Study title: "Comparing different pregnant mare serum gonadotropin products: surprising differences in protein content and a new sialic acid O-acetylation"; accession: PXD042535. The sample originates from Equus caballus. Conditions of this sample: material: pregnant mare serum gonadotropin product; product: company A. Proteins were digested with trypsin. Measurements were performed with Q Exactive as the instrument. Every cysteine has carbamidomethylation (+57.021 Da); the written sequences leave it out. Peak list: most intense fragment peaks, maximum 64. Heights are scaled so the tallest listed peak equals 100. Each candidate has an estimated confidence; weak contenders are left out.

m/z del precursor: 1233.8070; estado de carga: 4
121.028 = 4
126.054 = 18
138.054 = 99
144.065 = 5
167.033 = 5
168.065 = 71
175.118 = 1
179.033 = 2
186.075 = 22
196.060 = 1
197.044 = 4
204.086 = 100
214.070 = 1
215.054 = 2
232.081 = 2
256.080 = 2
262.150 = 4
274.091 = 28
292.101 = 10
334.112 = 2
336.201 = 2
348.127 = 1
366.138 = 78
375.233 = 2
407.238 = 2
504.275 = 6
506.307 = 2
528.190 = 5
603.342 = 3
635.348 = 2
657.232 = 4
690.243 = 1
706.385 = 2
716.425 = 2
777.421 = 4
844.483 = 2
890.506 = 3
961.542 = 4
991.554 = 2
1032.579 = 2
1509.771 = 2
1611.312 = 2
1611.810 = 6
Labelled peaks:
  138.054 HexNAc fragment
  144.065 HexNAc fragment
  168.065 HexNAc-2H2O
  175.118 y1
  186.075 HexNAc-H2O
  204.086 HexNAc
  262.150 y2
  274.091 NeuAc-H2O
  292.101 NeuAc
  336.201 b3
  366.138 HexHexNAc
  375.233 y3
  407.238 b4
  504.275 y4
  506.307 b5
  528.190 Hex2HexNAc
  603.342 y5
  635.348 b6
  657.232 HexHexNAcNeuAc
  706.385 b7
  716.425 y6
  777.421 b8
  844.483 y7
  890.506 b9
  961.542 b10
  991.554 y8
  1032.579 b11
  1509.771 Y0^2+
  1611.312 Y1^2+
  1611.810 Y1^2+ isotope
Candidate: VVHAVEAALAAFNAQNN[Glycan:HexNAc4Hex5NeuAc1]GSYFQLVEISR [0.90]
Monoisotopic mass: 4931.2129 Da | Explained intensity: 91% | Bonds covered: 17 of 27 | Organism: Equus caballus | Observed mass: 4931.199 Da